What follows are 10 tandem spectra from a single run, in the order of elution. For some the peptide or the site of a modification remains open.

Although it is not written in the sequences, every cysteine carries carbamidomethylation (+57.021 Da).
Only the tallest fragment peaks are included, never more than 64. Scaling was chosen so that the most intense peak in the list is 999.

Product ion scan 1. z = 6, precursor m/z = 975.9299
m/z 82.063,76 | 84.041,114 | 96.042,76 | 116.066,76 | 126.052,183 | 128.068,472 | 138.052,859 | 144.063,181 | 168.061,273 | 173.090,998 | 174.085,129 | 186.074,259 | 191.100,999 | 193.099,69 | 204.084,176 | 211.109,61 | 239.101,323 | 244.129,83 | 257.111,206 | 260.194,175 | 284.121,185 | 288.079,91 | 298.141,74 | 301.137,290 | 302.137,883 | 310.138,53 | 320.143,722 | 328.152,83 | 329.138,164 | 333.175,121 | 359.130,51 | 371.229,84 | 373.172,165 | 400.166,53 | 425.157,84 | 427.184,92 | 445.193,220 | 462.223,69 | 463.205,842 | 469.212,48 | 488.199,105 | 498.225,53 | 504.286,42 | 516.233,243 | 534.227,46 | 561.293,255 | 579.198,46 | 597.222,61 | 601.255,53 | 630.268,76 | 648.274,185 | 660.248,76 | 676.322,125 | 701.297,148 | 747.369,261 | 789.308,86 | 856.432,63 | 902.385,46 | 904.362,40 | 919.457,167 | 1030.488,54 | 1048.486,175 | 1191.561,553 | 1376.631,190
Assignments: no assignments
Interpretation: none found

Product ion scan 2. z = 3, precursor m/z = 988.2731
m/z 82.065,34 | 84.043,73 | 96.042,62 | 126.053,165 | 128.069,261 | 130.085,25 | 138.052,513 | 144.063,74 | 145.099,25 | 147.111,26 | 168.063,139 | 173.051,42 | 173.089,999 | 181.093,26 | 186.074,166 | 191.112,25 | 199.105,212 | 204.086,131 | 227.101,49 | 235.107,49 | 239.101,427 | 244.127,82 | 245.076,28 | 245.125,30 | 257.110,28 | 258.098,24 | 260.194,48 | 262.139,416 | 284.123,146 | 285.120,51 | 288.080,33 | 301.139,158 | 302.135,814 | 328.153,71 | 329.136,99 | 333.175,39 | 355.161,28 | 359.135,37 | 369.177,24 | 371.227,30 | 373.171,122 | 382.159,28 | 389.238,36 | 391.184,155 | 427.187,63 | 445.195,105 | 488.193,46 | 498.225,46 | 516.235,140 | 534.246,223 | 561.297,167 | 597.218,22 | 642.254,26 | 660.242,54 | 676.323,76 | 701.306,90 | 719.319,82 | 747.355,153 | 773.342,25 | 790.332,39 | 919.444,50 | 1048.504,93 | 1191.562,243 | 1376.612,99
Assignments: no assignments
Interpretation: no reliable match

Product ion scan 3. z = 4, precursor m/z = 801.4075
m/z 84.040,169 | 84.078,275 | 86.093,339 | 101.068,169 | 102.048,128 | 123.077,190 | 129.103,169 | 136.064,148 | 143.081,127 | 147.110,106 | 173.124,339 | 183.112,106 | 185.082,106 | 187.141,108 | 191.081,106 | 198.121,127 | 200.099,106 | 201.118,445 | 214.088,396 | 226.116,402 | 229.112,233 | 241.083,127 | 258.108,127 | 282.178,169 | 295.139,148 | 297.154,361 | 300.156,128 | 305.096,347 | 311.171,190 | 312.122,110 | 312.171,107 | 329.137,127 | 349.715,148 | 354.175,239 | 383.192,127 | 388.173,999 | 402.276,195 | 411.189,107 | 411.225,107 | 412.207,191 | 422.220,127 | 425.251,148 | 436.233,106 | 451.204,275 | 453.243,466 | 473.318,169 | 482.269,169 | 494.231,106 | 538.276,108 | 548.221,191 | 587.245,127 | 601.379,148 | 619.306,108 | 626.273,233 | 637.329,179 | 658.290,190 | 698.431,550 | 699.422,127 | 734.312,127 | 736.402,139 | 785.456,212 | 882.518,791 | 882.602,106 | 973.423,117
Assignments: no assignments
Interpretation: unknown

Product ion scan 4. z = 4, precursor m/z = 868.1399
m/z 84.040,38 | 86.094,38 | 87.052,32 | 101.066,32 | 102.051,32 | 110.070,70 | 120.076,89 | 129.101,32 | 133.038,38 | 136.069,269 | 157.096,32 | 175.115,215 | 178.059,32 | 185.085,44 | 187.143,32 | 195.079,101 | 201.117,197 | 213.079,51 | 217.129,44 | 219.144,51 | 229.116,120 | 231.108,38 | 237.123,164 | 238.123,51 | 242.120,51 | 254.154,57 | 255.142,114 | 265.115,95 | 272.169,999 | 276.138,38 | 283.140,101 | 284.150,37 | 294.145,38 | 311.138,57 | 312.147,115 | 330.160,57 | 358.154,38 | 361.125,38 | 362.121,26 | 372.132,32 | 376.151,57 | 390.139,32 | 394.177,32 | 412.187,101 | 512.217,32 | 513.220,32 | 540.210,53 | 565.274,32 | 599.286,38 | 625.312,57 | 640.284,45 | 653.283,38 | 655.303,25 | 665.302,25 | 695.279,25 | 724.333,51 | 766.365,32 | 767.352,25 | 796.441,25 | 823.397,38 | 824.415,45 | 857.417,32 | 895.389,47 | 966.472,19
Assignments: no assignments
Interpretation: no confident match

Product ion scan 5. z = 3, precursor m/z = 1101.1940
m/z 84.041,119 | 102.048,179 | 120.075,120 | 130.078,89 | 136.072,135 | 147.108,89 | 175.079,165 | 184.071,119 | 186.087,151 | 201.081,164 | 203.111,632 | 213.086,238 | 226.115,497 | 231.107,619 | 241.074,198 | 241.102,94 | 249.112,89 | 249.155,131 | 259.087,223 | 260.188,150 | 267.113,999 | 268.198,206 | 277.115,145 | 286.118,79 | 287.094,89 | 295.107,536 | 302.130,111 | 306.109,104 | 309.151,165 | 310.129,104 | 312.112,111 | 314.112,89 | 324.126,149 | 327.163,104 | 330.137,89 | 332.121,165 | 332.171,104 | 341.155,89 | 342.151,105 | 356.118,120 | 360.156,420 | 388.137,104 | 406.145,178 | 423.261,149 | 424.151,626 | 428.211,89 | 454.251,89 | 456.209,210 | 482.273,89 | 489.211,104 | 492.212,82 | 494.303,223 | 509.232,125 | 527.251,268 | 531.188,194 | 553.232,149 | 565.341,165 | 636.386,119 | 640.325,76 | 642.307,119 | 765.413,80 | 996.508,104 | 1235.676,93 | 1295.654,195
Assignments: no assignments
Interpretation: unidentified

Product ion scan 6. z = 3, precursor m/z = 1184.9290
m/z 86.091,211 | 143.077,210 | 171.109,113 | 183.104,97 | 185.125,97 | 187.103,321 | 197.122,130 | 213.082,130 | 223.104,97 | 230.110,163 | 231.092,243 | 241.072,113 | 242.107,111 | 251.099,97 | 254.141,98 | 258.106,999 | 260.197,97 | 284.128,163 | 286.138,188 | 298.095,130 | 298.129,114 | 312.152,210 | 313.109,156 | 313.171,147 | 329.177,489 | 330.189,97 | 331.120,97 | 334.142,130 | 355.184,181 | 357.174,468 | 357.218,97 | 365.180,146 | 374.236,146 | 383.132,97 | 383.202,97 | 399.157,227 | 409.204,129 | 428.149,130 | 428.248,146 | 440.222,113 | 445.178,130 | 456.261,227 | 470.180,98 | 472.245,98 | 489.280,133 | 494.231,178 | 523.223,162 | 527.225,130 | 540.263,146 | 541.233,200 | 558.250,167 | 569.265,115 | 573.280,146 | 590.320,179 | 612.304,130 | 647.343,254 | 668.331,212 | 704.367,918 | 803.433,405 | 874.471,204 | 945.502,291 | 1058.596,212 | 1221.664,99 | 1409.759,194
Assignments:
y2+	260.197
y3+	374.236
y4+	489.280
y5+	590.320
y6+	647.343
y7+	704.367
y8+	803.433
y9+	874.471
y10+	945.502
y11+	1058.596
y12+	1221.664
y14+	1409.759
b2+	143.077
b3+	258.106
b4+	357.174
b5+	456.261
y3-NH3+	357.218
y4-NH3+	472.245
y5-NH3+	573.280
b7-H2O+	668.331
a3+	230.110
a5+	428.248
int. ADV	286.138
Interpretation: AADVVTEEANSNTEEGLTQLATSYIAAVGGTDNLK
Posterior probability: 0.90
Share of listed intensity explained: 50%

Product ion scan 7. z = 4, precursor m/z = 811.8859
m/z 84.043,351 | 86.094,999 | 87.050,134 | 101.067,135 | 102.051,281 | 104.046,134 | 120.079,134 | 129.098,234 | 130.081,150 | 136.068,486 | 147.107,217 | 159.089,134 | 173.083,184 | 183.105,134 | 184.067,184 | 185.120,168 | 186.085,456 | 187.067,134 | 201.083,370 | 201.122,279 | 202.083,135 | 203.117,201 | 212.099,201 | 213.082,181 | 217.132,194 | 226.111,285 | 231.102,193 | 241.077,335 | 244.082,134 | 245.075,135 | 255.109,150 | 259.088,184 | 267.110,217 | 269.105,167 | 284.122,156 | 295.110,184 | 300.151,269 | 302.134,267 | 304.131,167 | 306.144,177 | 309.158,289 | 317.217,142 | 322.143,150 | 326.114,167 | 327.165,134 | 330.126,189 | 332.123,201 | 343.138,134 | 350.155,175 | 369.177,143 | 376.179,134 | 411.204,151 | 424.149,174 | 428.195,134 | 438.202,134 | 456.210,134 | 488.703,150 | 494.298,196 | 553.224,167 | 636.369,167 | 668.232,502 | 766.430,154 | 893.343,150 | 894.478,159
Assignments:
y1+	147.107
y4+	494.298
y6+	636.369
y8+	894.478
b2+	295.110
b3+	424.149
b5+	668.232
b7+	893.343
a2+	267.110
int. GGS-H2O	184.067
int. GGS	202.083
int. TEA-H2O	284.122
int. IGE	300.151
int. TEA	302.134
int. AAY	306.144
int. PQT-H2O	309.158
int. PQT	327.165
int. AEE	330.126
int. PQTE	456.210
immonium E-H2O	84.043
immonium L/I	86.094
immonium F	120.079
Interpretation: M[Oxidation]FEEDPQTEAIVMIGEIGGSAEEEAAAYIK
Posterior probability: 0.90
Share of listed intensity explained: 40%

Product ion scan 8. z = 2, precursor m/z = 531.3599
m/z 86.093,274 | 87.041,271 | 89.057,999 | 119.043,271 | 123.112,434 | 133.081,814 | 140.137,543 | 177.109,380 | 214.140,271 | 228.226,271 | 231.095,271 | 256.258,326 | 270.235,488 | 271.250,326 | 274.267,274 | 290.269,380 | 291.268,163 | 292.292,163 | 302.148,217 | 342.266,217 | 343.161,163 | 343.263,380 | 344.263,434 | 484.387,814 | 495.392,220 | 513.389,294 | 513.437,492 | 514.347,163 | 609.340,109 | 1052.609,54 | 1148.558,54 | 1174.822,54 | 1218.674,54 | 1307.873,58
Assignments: no assignments
Interpretation: no confident match

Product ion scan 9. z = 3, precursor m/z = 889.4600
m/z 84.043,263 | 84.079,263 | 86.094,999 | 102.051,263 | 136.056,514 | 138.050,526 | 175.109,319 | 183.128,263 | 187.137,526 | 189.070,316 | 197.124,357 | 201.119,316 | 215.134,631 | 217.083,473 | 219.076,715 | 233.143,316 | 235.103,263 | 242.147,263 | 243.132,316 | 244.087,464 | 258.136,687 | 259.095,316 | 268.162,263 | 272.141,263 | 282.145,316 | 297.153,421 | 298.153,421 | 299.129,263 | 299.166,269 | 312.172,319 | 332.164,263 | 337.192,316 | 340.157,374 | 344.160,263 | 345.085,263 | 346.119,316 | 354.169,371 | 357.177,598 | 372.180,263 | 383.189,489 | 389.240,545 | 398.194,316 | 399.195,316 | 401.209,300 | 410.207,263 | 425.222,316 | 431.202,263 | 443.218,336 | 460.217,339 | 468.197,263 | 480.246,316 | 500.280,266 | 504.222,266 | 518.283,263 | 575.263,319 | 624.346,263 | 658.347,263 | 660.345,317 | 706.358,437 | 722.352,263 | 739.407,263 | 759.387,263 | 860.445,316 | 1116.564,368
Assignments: no assignments
Interpretation: no peptide assigned

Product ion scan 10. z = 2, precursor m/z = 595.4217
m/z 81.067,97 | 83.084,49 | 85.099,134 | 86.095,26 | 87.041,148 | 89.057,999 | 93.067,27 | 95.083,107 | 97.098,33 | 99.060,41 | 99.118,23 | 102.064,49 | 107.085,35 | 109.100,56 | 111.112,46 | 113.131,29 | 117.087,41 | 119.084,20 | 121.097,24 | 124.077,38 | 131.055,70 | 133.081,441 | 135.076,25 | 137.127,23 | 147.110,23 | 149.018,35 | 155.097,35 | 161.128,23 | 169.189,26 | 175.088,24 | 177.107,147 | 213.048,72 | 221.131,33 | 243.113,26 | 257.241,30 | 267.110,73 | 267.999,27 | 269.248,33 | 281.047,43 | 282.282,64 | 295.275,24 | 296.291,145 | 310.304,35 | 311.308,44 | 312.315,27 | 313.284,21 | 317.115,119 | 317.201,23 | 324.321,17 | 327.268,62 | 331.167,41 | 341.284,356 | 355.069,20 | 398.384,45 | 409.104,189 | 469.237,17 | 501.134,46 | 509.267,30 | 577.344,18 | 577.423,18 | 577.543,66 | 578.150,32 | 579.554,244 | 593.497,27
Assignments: no assignments
Interpretation: none found

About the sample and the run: The sample was digested using trypsin.